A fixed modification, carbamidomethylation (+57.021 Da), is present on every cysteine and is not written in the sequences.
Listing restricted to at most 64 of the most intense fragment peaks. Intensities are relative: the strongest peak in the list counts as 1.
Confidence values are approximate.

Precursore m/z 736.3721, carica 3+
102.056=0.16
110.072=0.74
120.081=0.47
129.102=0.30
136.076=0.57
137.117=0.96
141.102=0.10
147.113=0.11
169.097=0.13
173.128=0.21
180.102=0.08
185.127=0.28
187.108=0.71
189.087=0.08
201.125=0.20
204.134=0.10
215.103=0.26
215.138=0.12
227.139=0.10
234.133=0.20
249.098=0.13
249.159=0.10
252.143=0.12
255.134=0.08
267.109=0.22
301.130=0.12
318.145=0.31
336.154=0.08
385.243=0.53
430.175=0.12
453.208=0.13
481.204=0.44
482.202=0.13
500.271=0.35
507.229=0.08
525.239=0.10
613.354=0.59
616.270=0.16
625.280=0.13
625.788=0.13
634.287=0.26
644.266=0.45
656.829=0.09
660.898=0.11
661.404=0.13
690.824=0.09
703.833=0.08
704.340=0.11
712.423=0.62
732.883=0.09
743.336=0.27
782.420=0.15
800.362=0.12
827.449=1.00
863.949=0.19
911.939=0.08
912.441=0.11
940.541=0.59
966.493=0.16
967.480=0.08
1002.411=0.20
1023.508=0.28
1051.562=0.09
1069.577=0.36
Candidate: DVEHYVGSDK[+8.0142]EIDVIDVTR[+10.0083] - near certain, 99%
Modified residues: a heavy SILAC label on K10 and a heavy SILAC label on R19
Formula: C82[13C]12H149N19[15N]6O35
Precursor mass error: +3.3 ppm
Matched intensity: 70%
Bonds covered: 14 of 18
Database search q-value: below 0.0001
From protein: Histone lysine demethylase PHF8 (PHF8, Q9UPP1)
Location: 182-200
Identified fragments:
immonium E 102.056
immonium H 110.072
immonium Y 136.076
int VT-CO 173.128
y1 185.127
a2 187.108
int VT 201.125
b2 215.103
int EH-H2O 249.098
int DK[+8.0142] 252.143
int EH 267.109
int HY 301.130
y3 385.243
int EHY 430.175
a4 453.208
b4 481.204
y4 500.271
y5 613.354
a5 616.270
b11-H2O++ 625.280
b11-H2O++ isotope 625.788
b11++ 634.287
b5 644.266
b12++ 690.824
y6 712.423
y13++ 732.883
b6 743.336
y14++ 782.420
b7 800.362
y7 827.449
y15++ 863.949
b16++ 911.939
b16++ isotope 912.441
y8 940.541
b9 1002.411
y9-H2O 1051.562
y9 1069.577

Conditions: Sample: Homo sapiens. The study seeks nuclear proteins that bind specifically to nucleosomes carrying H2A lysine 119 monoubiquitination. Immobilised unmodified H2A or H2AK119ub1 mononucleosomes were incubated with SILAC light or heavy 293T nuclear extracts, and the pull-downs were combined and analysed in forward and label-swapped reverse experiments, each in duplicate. Sample details: strain: HEK293T; material: nuclear extract pull-down; extract: mononucleosome pull-down, in-gel digest; bait: H2AK119ub1 mononucleosome and unmodified H2A mononucleosome mixed. Digestion protease: trypsin. Fragmentation: HCD; instrument: Q Exactive.